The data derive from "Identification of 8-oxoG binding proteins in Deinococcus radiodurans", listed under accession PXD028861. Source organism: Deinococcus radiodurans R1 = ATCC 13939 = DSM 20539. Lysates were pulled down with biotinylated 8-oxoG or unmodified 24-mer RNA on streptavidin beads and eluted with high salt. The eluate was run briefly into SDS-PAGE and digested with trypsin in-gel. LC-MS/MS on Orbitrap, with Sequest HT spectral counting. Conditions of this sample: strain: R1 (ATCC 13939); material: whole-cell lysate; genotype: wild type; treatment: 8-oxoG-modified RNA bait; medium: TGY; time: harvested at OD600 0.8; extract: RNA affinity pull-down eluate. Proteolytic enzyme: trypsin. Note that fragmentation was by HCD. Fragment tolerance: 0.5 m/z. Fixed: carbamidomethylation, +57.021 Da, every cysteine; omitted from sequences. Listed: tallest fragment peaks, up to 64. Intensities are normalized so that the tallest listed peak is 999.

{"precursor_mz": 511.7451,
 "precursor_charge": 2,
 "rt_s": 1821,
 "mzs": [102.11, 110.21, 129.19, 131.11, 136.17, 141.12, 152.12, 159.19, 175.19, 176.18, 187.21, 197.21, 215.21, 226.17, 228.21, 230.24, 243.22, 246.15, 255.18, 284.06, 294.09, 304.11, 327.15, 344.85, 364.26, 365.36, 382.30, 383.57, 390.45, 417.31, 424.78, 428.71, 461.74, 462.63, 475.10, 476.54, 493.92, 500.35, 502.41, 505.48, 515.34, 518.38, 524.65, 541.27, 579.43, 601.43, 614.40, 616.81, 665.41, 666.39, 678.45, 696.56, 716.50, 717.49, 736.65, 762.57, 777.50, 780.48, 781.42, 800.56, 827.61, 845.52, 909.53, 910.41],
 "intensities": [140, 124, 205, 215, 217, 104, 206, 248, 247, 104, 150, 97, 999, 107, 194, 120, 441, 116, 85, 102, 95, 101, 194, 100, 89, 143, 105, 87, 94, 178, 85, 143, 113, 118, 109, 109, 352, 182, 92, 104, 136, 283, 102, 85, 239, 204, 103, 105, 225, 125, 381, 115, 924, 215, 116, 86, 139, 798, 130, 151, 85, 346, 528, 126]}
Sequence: LEDM(+15.99)TLER (99%)
Share of listed intensity explained: 35%
Backbone bonds with an ion: 7 of 7
From protein: DNA topoisomerase 1 (topA, Q9RUL0)
Protein's organism: Deinococcus radiodurans
Precursor neutral mass: 1021.476 Da
Stretches of unproven order: none
Annotation: 175.19: y(1) | 215.21: a(2) | 243.22: b(2) | 304.11: y(2) | 417.31: y(3) | 500.35: y(4)-18 | 518.38: y(4) | 665.41: y(5) | 666.39: y(5) M+1 | 780.48: y(6) | 781.42: y(6) M+1 | 909.53: y(7) | 910.41: y(7) M+1